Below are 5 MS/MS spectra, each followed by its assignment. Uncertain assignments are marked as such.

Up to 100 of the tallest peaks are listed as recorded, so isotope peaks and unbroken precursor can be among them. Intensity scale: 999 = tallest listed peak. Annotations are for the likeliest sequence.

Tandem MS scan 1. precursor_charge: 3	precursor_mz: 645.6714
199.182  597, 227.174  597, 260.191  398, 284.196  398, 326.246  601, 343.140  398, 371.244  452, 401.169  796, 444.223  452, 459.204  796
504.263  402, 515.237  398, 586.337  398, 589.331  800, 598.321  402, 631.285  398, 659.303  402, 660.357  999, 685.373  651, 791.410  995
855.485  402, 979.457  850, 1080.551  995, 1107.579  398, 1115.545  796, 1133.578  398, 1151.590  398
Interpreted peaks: nothing assigned
Candidate sequences: unassigned

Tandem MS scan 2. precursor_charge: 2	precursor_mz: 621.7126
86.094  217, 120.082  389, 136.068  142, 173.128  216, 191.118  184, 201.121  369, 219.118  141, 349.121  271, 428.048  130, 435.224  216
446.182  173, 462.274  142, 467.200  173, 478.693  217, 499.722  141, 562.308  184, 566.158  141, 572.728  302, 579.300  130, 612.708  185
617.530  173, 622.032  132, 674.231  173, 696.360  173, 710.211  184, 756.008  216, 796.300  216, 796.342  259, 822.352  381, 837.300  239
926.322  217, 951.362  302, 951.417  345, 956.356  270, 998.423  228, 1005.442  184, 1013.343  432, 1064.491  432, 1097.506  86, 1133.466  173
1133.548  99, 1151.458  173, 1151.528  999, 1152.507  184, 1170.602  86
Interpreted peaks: y7 837.300, b3 349.121, b7 710.211, y2-H3PO4 201.121, y4-H3PO4 435.224, y8-H3PO4 796.342, y9-H3PO4 956.356, b9-H2O 926.322, b10-H3PO4 1013.343, precursor-H3PO4++ 572.728, precursor-H2O++ 612.708, Imm-L/I 86.094, Imm-F 120.082
Candidate sequences:
1. STC(cam)GC(cam)GSSFS(ph)I [55%]
2. STC(cam)GC(cam)GSS(ph)FSI [30%]

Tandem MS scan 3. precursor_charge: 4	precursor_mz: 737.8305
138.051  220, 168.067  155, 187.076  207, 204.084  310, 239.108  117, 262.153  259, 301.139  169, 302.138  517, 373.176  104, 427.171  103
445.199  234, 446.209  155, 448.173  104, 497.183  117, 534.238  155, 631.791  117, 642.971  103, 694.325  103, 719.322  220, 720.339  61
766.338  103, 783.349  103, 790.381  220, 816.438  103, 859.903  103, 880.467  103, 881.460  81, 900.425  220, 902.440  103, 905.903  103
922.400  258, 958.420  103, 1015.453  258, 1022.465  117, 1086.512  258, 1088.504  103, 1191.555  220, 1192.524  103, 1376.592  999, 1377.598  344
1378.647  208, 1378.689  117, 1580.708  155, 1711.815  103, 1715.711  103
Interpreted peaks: nothing assigned
Candidate sequences: no reliable match

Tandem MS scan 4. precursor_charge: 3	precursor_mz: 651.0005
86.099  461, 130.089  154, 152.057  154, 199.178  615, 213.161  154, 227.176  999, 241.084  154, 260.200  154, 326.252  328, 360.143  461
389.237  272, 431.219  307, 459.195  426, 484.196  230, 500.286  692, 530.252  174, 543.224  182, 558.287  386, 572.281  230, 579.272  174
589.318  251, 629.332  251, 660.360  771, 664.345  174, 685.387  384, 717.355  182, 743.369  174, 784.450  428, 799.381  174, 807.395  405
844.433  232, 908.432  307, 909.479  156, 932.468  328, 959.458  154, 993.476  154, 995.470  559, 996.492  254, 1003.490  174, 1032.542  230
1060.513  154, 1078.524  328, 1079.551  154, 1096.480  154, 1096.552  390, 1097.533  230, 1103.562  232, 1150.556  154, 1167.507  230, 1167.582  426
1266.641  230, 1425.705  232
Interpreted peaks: nothing assigned
Candidate sequences: unidentified

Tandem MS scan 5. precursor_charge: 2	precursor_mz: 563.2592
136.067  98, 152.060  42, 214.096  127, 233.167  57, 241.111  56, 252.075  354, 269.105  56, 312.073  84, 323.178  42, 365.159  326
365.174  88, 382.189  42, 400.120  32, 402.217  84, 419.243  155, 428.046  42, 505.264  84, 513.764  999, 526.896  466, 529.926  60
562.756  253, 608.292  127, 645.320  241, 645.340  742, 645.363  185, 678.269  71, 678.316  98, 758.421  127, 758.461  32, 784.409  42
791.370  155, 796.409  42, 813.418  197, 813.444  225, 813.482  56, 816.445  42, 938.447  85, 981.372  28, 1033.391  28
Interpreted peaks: nothing assigned
Candidate sequences: not identified

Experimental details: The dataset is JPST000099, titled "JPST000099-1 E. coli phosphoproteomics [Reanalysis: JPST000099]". The sample is from Escherichia coli. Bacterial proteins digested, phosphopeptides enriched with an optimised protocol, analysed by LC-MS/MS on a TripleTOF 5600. The digestion used trypsin. Run on TripleTOF 5600.